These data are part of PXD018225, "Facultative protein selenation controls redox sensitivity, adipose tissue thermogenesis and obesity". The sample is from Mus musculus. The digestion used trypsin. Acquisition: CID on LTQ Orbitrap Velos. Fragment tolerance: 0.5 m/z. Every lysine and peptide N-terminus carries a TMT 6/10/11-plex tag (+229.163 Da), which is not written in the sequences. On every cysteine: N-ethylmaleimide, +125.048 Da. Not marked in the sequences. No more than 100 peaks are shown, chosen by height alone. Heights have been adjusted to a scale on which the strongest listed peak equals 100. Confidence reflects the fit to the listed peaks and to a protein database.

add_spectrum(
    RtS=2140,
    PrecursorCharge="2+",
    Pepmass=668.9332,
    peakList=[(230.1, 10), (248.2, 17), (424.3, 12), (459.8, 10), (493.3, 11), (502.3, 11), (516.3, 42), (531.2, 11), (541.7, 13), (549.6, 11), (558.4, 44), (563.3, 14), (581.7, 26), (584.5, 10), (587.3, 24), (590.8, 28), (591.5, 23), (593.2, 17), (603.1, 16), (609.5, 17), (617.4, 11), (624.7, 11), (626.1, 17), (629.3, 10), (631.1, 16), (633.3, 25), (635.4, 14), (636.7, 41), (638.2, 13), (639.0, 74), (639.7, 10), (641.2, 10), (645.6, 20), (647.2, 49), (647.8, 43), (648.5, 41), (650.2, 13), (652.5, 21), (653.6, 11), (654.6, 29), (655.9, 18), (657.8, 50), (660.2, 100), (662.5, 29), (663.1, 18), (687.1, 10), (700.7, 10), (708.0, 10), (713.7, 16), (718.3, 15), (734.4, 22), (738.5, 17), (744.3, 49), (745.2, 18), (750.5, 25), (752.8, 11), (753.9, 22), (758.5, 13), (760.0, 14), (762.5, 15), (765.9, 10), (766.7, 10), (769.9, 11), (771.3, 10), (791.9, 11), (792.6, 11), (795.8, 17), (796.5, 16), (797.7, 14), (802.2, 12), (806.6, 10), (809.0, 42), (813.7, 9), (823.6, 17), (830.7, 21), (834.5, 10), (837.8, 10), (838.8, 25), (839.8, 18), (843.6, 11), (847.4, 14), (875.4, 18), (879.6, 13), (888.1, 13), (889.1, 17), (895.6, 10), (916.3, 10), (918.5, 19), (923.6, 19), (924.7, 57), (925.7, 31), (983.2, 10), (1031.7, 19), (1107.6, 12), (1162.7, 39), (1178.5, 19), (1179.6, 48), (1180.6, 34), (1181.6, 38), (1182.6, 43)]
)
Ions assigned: 750.5 -> y6, 587.3 -> b1, 734.4 -> b2, 847.4 -> b3, 918.5 -> b4, 1031.7 -> b5, 516.3 -> b5^2, 1162.7 -> b6, 830.7 -> b3-NH3, 660.2 -> parent-H2O^2
Possible identities:
1) KFLALMR, 90%
Elemental formula: C57[13C]8H111N13[15N]2O12S
Calculated mass: 1335.8466 Da
Explained intensity: 15%
Backbone bonds with an ion: 6 of 6
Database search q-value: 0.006
Neutral mass: 1335.852 Da
Order not shown by the fragments: none